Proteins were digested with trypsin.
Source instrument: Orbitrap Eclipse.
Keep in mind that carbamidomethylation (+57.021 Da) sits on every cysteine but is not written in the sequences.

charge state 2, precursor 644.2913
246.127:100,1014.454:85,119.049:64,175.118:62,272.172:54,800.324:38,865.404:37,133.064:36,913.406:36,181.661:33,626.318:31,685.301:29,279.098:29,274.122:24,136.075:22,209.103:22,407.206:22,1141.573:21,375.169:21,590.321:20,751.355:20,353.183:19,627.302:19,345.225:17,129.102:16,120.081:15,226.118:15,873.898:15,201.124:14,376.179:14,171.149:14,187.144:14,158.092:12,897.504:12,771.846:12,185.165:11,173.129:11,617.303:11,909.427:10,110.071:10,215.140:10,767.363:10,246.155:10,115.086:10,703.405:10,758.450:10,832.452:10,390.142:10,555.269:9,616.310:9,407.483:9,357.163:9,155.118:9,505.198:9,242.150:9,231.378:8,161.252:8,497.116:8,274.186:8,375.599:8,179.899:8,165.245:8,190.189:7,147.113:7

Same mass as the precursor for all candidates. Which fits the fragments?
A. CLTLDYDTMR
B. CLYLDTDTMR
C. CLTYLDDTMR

Option A. b and y ions that find a matching peak: 8 for A, 4 for B and 6 for C.

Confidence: secure
Identified fragments:
175.118,y1
407.206,y3
685.301,y5
800.324,y6
913.406,y7
1014.454,y8
274.122,b2
375.169,b3
158.092,y1-NH3
555.269,y9-H2O²⁺
246.127,a2
136.075,Y immonium